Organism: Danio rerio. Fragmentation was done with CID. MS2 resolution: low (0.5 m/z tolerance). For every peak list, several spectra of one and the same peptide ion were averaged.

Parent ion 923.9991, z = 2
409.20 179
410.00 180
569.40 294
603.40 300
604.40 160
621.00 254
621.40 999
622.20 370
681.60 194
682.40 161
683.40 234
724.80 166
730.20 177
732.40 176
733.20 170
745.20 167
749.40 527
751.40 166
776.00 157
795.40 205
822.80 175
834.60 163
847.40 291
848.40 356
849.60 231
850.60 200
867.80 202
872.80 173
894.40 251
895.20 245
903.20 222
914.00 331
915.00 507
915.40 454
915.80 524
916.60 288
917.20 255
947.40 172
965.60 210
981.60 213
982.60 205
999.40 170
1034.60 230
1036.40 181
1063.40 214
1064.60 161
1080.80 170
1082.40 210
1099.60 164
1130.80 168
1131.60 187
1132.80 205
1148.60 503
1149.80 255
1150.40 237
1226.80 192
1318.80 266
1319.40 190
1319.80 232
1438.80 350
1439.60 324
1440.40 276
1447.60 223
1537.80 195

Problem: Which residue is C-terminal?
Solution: Lysine (K)

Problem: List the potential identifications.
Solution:
#1 IANTEGINSVVKPDVYK 99%

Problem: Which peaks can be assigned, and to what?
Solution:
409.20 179 y3
410.00 180 none
569.40 294 b6-17
603.40 300 none
604.40 160 none
621.00 254 none
621.40 999 y5
622.20 370 none
681.60 194 none
682.40 161 none
683.40 234 none
724.80 166 none
730.20 177 none
732.40 176 y6-17
733.20 170 none
745.20 167 none
749.40 527 y6
751.40 166 none
776.00 157 none
795.40 205 b8-18
822.80 175 none
834.60 163 none
847.40 291 none
848.40 356 y7
849.60 231 y7 iso1
850.60 200 none
867.80 202 none
872.80 173 none
894.40 251 none
895.20 245 none
903.20 222 none
914.00 331 none
915.00 507 p-18^2
915.40 454 none
915.80 524 p-17^2
916.60 288 none
917.20 255 none
947.40 172 y8
965.60 210 none
981.60 213 b10-18
982.60 205 none
999.40 170 b10
1034.60 230 y9
1036.40 181 none
1063.40 214 none
1064.60 161 none
1080.80 170 none
1082.40 210 none
1099.60 164 none
1130.80 168 none
1131.60 187 y10-17
1132.80 205 none
1148.60 503 y10
1149.80 255 none
1150.40 237 none
1226.80 192 b12
1318.80 266 y12
1319.40 190 none
1319.80 232 none
1438.80 350 b14
1439.60 324 none
1440.40 276 none
1447.60 223 y13
1537.80 195 b15

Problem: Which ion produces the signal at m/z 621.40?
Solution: You are looking at y5 at m/z 621.40, which corresponds to the last 5 residues (PDVYK), charge 1+.

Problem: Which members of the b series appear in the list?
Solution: b10, b12, b14 and b15.

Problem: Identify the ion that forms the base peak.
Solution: That peak, m/z 621.40, is y5: the last 5 residues (PDVYK), charge 1+.

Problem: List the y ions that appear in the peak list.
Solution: y3, y5, y6, y7, y8, y9, y10, y12 and y13.